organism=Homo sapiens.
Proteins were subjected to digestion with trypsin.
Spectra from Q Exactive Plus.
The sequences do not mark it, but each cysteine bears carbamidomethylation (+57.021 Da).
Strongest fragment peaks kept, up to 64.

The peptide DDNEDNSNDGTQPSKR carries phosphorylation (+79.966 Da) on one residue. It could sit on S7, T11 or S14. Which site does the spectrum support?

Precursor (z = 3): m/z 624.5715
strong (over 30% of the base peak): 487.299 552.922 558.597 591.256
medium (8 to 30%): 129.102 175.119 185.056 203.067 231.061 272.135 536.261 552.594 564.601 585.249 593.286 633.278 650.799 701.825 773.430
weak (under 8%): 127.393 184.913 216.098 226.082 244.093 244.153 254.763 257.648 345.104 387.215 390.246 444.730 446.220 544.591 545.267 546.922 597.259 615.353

The modification sits at S7, so the peptide is DDNEDNS(+79.97)NDGTQPSKR. A fit to y7(2+) at 387.215, y8(2+) at 444.730 and y7 at 773.430 is obtained with S7 and not with T11. When tested against y4 at 487.299, y5 at 615.353 and y7 at 773.430, the placement at S7 holds and the placement at S14 does not.

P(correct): 0.99
Explained peaks: y4 (487.299), y11-H3PO4(2+) (593.286), y1 (175.119), y10(2+) (585.249), y7 (773.430), b2 (231.061), y12-H3PO4(2+) (650.799), y10-H3PO4(2+) (536.261), a2 (203.067), y5 (615.353), y3 (390.246), y7(2+) (387.215), y8(2+) (444.730), y4(2+) (244.153), b3 (345.104)